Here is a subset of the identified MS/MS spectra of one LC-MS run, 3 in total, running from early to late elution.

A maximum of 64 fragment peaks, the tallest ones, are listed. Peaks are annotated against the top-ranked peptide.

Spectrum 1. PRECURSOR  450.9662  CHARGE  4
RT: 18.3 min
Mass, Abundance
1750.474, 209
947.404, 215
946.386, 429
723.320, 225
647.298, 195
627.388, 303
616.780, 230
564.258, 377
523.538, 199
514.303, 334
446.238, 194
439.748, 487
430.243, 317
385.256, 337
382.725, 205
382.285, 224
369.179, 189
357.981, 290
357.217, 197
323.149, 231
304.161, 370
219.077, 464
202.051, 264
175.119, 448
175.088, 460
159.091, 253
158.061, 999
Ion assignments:
mz,ion
159.091,immonium W
175.119,y1
304.161,y2
357.217,b3
616.780,y10(2+)
946.386,y7
Top hit: IKDPDASKPEDWDER
Certainty: 90%
Runners-up: -
Bond coverage: 5 of 14; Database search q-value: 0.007; Measured neutral mass: 1799.836 Da; Residues the ladder does not order: I1-D3, P4-D5, A6-K8, P9-D13

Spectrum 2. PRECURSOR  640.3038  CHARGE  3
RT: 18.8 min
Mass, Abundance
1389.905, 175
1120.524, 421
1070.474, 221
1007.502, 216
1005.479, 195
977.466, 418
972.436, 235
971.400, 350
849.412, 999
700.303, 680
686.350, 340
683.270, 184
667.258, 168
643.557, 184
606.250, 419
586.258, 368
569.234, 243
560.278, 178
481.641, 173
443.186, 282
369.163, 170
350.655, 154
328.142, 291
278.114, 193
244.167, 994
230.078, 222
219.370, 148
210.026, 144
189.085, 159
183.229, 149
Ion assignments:
mz,ion
230.078,internal ND
244.167,y2
278.114,internal YN
350.655,b6(2+)
443.186,internal NNVD
569.234,b5-17
586.258,b5
683.270,b6-17
686.350,y6
700.303,b6
849.412,y7
1120.524,y10
Top hit: KNDNNNVDGVYNDNVPK
Certainty: 90%
Runners-up: -
Bond coverage: 6 of 16; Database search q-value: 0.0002; Measured neutral mass: 1917.890 Da; Residues the ladder does not order: K1-N5, D8-V10, N12-V15, P16-K17

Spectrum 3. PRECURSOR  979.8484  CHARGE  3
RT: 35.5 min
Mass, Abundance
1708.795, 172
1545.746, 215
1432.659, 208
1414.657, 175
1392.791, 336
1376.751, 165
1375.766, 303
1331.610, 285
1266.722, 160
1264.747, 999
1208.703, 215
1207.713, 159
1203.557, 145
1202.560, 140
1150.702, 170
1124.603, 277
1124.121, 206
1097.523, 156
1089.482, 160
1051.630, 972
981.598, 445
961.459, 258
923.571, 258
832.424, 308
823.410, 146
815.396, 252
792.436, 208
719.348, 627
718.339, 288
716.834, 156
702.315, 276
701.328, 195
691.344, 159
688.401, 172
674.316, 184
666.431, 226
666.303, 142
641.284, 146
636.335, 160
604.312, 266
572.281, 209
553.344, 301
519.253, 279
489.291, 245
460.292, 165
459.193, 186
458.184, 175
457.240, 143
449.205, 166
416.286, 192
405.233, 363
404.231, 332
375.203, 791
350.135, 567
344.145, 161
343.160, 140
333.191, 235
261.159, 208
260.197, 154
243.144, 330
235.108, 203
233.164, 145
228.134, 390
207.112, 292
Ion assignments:
mz,ion
207.112,a2
228.134,internal GVA
235.108,b2
243.144,internal NK
260.197,y2
350.135,b3
416.286,y4
449.205,b4
457.240,internal DVNK
553.344,y5
666.303,b12(2+)
666.431,y6
674.316,b6-17
688.401,y15-17(2+)
691.344,b6
716.834,b13(2+)
923.571,y9
1051.630,y11
1089.482,b10
1124.121,y23(2+)
1150.702,y12
1202.560,b11
1203.557,b11 M+1
1207.713,y13
1264.747,y14
1331.610,b12
1375.766,y15-17
1392.791,y15
1414.657,b13-18
1432.659,b13
1545.746,b14
Top hit: SFDVNKPGEDIETLQGGVAGGSILHGVLK
Certainty: 99%
Runners-up: -
Bond coverage: 18 of 28; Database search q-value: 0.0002; Measured neutral mass: 2936.523 Da; Residues the ladder does not order: S1-F2, N5-K6, P7-D10, A19-G20, G21-I23, G26-V27, L28-K29

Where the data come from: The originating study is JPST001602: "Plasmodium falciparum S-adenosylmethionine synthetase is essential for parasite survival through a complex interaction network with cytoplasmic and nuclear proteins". Recorded for this sample: organism: Plasmodium falciparum; strain: NF54; extract: streptavidin pull-down of biotinylated proteins; method: nanoLC-MS/MS Orbitrap Exploris 480 DDA positive mode. Digestion of the proteins employed trypsin. The method of fragmentation was HCD.